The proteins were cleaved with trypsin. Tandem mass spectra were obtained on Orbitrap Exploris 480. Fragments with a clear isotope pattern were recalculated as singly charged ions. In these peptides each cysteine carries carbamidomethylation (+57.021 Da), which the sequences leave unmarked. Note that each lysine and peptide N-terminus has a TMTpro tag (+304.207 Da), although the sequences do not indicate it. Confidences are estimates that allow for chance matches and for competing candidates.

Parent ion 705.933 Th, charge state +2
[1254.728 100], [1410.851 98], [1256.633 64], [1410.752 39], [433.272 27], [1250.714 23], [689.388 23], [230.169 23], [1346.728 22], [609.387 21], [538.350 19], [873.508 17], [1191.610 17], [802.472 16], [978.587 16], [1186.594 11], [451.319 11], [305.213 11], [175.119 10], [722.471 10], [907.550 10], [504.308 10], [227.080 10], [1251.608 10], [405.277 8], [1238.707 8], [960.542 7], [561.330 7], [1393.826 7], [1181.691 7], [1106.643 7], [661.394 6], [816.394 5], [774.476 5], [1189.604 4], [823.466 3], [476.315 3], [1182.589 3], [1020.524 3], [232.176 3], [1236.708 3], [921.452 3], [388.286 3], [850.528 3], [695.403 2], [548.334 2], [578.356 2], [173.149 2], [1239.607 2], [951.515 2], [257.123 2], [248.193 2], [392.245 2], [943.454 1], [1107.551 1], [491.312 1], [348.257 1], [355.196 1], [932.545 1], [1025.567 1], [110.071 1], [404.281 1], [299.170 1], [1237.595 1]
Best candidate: QAGQLASK, probability 99%
PTMs: only the fixed ones
Monoisotopic mass: 1409.8488 Da
Matched intensity: 45%
Bonds covered: 7 of 7
Precursor neutral mass: 1409.851 Da
Stretches of unproven order: none
Peak annotations:
[1254.728 100] [?], [1410.851 98] [parent], [1256.633 64] [?], [1410.752 39] [?], [433.272 27] [b_1], [1250.714 23] [?], [689.388 23] [b_4], [230.169 23] [?], [1346.728 22] [?], [609.387 21] [y_3], [538.350 19] [y_2], [873.508 17] [b_6], [1191.610 17] [?], [802.472 16] [b_5], [978.587 16] [y_7], [1186.594 11] [?], [451.319 11] [y_1], [305.213 11] [intact tag], [175.119 10] [?], [722.471 10] [y_4], [907.550 10] [y_6], [504.308 10] [b_2], [227.080 10] [?], [1251.608 10] [?], [405.277 8] [a_1], [1238.707 8] [?], [960.542 7] [b_7], [561.330 7] [b_3], [1393.826 7] [?], [1181.691 7] [?], [1106.643 7] [?], [661.394 6] [a_4], [816.394 5] [?], [774.476 5] [a_5], [1189.604 4] [?], [823.466 3] [?], [476.315 3] [a_2], [1182.589 3] [?], [1020.524 3] [?], [232.176 3] [?], [1236.708 3] [?], [921.452 3] [?], [388.286 3] [?], [850.528 3] [y_5], [695.403 2] [?], [548.334 2] [?], [578.356 2] [?], [173.149 2] [?], [1239.607 2] [?], [951.515 2] [?], [257.123 2] [internal AGQ], [248.193 2] [?], [392.245 2] [?], [943.454 1] [?], [1107.551 1] [?], [491.312 1] [?], [348.257 1] [?], [355.196 1] [?], [932.545 1] [a_7], [1025.567 1] [?], [110.071 1] [?], [404.281 1] [?], [299.170 1] [internal GQL], [1237.595 1] [?]